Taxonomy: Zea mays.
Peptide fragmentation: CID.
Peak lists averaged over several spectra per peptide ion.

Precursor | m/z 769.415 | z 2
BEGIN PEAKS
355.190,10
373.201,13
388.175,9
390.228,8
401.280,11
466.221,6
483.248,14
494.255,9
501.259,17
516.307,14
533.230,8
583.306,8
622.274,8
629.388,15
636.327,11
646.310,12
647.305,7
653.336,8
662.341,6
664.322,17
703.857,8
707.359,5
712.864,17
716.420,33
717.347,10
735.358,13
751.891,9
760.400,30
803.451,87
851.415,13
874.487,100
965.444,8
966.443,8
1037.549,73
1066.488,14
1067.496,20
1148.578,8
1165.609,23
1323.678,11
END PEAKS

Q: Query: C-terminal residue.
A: That is arginine (R).

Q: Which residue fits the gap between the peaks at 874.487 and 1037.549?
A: The difference is 163.062, which corresponds to tyrosine (Y), residue mass 163.063.

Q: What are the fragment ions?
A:
401.280 → y(3)
516.307 → y(4)
629.388 → y(5)
716.420 → y(6)
803.451 → y(7)
874.487 → y(8)
1037.549 → y(9)
1165.609 → y(10)
583.306 → y(10)^2+
1323.678 → y(12)
662.341 → y(12)^2+
712.864 → y(13)^2+
373.201 → b(4)
501.259 → b(5)
664.322 → b(6)
735.358 → b(7)
1148.578 → y(10)-NH3
653.336 → y(12)-H2O^2+
703.857 → y(13)-H2O^2+
355.190 → b(4)-H2O
483.248 → b(5)-H2O
646.310 → b(6)-H2O
717.347 → b(7)-H2O
636.327 → a(6)
707.359 → a(7)
760.400 → parent-H2O^2+
388.175 → internal-TGTQ
647.305 → b(6)-H2O 13C

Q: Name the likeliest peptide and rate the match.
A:
- LTGTQYASSLDLLR (firm, 99%)

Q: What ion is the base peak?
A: m/z 874.487: y(8), the last 8 residues (ASSLDLLR), charge 1+.

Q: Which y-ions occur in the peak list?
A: y3, y4, y5, y6, y7, y8, y9, y10, y12 and y13.

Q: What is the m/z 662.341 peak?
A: The peak at m/z 662.341 is assigned to y(12)^2+, which represents the last 12 residues (GTQYASSLDLLR), charge 2+.